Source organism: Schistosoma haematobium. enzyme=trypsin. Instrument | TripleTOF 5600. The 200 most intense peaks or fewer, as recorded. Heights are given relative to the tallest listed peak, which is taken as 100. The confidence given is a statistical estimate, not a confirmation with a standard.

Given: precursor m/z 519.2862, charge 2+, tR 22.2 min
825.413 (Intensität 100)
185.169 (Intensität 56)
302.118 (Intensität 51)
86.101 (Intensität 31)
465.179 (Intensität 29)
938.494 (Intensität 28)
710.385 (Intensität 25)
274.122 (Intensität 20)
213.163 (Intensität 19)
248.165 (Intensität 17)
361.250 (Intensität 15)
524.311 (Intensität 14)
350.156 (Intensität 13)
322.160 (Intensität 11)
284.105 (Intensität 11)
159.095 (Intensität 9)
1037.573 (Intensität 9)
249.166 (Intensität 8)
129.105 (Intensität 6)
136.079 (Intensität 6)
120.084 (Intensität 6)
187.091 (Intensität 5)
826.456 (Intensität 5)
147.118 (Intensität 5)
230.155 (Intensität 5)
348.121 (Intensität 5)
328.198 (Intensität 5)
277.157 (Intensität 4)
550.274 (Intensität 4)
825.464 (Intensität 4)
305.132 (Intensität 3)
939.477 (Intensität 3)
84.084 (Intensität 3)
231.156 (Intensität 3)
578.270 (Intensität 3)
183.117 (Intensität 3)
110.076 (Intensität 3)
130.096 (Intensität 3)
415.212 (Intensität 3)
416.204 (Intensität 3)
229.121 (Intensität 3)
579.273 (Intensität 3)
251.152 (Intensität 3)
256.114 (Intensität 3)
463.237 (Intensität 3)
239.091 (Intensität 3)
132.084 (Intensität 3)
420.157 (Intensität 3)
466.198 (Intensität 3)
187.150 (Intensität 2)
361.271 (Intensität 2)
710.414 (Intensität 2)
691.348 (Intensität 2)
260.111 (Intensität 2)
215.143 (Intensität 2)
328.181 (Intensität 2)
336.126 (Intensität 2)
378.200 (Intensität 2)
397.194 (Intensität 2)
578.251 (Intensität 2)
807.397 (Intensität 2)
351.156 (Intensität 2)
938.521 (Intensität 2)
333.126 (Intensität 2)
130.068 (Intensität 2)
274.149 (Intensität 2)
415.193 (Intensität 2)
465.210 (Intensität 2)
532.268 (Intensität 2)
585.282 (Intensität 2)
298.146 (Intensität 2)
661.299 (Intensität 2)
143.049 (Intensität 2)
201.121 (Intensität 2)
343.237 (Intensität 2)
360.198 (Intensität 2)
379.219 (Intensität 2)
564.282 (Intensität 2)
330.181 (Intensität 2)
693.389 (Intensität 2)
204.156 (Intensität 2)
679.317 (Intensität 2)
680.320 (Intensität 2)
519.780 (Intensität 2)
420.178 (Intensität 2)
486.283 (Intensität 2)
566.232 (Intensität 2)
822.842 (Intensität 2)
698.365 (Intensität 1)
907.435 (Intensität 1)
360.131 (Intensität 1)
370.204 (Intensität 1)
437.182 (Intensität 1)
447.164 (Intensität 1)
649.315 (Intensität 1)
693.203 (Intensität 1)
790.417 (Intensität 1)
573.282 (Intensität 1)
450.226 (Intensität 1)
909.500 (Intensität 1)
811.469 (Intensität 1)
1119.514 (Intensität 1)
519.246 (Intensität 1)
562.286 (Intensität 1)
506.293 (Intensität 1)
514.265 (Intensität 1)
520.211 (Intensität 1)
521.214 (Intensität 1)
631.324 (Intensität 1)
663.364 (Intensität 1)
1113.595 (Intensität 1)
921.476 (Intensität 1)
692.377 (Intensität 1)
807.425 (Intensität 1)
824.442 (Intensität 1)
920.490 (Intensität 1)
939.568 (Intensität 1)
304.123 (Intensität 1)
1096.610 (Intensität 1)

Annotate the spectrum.
248.165: y2+
361.250: y3+
524.311: y4+
710.385: y5+
825.413: y6+
938.494: y7+
213.163: b2+
328.181: b3+
514.265: b4+
790.417: b6+
230.155: y2-H2O+
343.237: y3-H2O+
506.293: y4-H2O+
692.377: y5-H2O+
807.397: y6-H2O+
920.490: y7-H2O+
921.476: y7-NH3+
185.169: a2+
1037.573: parent+
277.157: int(YI)
378.200: int(YIT)
463.237: int(WYI)
465.179: int(DWY)
564.282: int(WYIT)
136.079: imm. Y

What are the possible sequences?
  VLDWYITK (confidence 0.99)

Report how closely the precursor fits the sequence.
Since the calculated m/z is 519.2869, the error works out to -1.4 ppm.

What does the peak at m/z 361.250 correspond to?
m/z 361.250 corresponds to y3+, i.e. the last 3 residues (ITK), charge 1+.